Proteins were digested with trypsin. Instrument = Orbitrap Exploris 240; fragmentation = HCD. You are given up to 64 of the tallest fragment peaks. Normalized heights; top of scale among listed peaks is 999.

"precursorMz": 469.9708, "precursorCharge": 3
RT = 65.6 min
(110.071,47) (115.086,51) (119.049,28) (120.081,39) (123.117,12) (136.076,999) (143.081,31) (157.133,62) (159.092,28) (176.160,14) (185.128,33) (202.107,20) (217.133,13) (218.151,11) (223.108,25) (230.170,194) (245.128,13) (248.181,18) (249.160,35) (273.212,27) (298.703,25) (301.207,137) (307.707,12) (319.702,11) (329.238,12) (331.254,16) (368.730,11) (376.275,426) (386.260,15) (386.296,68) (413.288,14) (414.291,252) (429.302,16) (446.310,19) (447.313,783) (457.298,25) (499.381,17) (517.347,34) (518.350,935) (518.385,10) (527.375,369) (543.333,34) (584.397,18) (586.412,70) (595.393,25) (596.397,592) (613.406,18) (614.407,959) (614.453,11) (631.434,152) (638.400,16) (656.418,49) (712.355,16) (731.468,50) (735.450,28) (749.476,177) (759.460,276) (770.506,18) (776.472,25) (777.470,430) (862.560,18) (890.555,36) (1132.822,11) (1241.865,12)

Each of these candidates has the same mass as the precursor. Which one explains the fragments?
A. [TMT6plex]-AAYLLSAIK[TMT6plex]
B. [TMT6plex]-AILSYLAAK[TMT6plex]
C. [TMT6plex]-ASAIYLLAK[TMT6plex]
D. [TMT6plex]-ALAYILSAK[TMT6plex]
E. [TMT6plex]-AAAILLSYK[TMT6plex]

B, i.e. [TMT6plex]-AILSYLAAK[TMT6plex].

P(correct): 99%
Fragment matches: 376.275 y1; 447.313 y2; 518.350 y3; 631.434 y4; 301.207 b1; 414.291 b2; 527.375 b3; 614.407 b4; 777.470 b5; 890.555 b6; 429.302 y2-H2O; 307.707 y4-NH3++; 596.397 b4-H2O; 759.460 b5-H2O; 273.212 a1; 386.296 a2; 499.381 a3; 586.412 a4; 749.476 a5; 862.560 a6; 115.086 internal AA-CO; 143.081 internal AA; 157.133 internal LA-CO; 185.128 internal LA; 136.076 imm. Y; 230.170 whole tag